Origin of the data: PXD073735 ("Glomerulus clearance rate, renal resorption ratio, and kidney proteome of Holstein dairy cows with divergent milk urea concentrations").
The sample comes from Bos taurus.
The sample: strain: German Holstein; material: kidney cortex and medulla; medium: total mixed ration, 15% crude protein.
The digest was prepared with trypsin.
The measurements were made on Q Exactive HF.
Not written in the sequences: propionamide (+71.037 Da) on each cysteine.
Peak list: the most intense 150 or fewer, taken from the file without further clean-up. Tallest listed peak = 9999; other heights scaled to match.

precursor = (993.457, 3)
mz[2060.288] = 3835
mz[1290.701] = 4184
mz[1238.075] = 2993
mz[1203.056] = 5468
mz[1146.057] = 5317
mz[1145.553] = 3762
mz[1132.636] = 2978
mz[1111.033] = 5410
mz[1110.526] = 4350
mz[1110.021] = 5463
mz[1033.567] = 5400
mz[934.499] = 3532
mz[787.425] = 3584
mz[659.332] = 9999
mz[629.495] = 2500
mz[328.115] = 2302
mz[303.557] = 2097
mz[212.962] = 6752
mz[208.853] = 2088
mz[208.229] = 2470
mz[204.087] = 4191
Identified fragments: 659.332 (y6), 787.425 (y7 +K), 934.499 (y8 +F), 1033.567 (y9 +V), 1132.636 (y10 +V), 1290.701 (y12 +GT), 1110.021 (y20^2), 1145.553 (y21^2 +A), 1238.075 (y23^2 +AN), 328.115 (b3-H2O), 1110.526 (y20^2 isotope), 1111.033 (y20^2 2nd isotope), 1146.057 (y21^2 isotope)
Top hit: TEDGTANAGSDYEFTEGTVVFKPGETQK
Est. probability: 90%
Other candidates: none found
Calculated mass: 2977.3465 Da; Bonds covered: 9 of 27; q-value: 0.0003; Source protein: Sodium/calcium exchanger 1 (SLC8A1, P48765); Protein's organism: Bos taurus; Measured neutral mass: 2977.349 Da; Stretches of unproven order: T1-T5, A6-N7, G9-E16, G17-T18, P23-K28